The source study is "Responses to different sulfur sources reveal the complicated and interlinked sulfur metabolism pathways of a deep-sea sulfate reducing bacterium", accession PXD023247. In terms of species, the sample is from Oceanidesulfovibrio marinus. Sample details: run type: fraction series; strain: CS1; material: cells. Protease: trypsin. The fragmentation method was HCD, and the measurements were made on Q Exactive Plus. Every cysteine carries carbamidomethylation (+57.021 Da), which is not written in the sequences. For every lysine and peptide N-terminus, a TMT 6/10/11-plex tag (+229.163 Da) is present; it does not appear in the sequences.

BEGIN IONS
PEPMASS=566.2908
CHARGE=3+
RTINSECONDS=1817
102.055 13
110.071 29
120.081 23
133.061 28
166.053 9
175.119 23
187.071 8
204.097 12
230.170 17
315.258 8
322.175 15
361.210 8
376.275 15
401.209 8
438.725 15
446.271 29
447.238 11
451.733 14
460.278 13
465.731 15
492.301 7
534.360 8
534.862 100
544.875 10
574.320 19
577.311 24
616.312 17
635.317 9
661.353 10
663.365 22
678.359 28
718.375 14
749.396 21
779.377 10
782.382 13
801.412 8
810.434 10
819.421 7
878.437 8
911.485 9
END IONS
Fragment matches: [(175.119, "y_1"), (446.271, "y_4"), (577.311, "y_5"), (678.359, "y_6"), (749.396, "y_7"), (878.437, "y_8"), (361.210, "b_1"), (460.278, "b_2"), (574.320, "b_3"), (661.353, "b_4"), (718.375, "b_5"), (819.421, "b_6"), (801.412, "b_6-H2O"), (102.055, "immonium E"), (230.170, "tag ion")]
First choice: MVNSGTEATMSALR
Confidence: 0.99
Could also be: none in contention
Monoisotopic mass: 1695.8487 Da
Error: +1.1 ppm
Bonds covered: 11 of 13
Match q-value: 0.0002
Neutral mass: 1695.851 Da
Stretches of unproven order: S11-L13